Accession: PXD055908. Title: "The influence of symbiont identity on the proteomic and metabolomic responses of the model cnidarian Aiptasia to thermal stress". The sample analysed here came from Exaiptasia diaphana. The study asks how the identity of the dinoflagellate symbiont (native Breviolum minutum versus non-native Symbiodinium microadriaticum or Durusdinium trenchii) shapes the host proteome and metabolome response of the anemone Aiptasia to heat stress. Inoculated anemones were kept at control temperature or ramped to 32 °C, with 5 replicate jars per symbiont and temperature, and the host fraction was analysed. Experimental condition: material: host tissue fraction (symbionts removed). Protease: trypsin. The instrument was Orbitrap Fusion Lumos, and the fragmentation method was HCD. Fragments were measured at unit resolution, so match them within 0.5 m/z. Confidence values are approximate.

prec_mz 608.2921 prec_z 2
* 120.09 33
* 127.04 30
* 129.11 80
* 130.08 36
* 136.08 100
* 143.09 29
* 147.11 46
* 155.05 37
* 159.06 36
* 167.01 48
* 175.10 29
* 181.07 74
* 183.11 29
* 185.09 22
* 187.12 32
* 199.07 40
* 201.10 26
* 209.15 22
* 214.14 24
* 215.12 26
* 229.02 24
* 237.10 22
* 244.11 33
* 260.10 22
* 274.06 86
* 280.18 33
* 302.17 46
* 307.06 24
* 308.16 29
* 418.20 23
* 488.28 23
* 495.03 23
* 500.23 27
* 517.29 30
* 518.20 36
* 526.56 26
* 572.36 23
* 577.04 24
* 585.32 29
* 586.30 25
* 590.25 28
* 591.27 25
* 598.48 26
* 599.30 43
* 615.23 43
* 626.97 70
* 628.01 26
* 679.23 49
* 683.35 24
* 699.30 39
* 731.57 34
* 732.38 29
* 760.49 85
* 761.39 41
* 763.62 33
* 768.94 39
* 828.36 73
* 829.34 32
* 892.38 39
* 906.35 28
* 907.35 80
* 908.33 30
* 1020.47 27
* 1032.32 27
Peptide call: YC[+57.0215]DM[+15.9949]IVSALK (0.99)
Mass error: +1.7 ppm; Matched intensity: 15%; Bonds covered: 5 of 9; Protein match: H15 domain-containing protein (A0A913XBH7); Location: 9-18; Taxon: Exaiptasia diaphana
Annotated peaks:
129.11 → y1-H2O
147.11 → y1
260.10 → y2
418.20 → y4
500.23 → y5-NH3
517.29 → y5
599.30 → precursor-H2O^2+
699.30 → b5
892.38 → y8